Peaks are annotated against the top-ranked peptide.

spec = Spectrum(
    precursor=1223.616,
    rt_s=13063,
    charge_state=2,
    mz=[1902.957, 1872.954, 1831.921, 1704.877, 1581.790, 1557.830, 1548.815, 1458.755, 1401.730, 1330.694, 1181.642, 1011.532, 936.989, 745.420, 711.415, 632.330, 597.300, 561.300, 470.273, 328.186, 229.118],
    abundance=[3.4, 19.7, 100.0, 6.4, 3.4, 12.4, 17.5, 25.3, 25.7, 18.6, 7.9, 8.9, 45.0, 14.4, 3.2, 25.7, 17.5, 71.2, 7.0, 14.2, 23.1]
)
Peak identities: {"y(4)": 470.273, "y(7) +AGL": 711.415, "y(9) +YH": 1011.532, "y(11) +AV": 1181.642, "y(13) +NY": 1458.755, "y(14) +V": 1557.830, "y(15) +F": 1704.877, "y(17) +PA": 1872.954, "y(17)++": 936.989, "b(2) +DI": 229.118, "b(3) +V": 328.186}
Leading candidate: DIVMDPAFVNYAVYHAGLPTPR
Confidence: 90%
Close rivals: none in contention
Modifications: none | Molecular formula: C113H168N28O31S | Calculated mass: 2445.2151 Da | Intensity explained: 37% | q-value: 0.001 | Taxon: Pseudomonas putida | Stretches of unproven order: D1-I2, M4-D5, P6-A7, N10-Y11, A12-V13, Y14-H15, A16-L18, P19-R22

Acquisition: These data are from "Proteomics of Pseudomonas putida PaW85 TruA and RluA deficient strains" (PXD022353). Derived from Pseudomonas putida KT2440. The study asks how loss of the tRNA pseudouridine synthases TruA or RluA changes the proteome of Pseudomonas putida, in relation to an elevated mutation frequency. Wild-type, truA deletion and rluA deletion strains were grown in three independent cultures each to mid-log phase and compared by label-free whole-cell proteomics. The sample: strain: PaW85 (KT2440 isogenic); material: whole cells; genotype: wild type; medium: M9 glucose + casamino acids; time: mid-log phase. Peptides were produced with trypsin as the protease. Measurements were performed with LTQ Orbitrap XL as the instrument.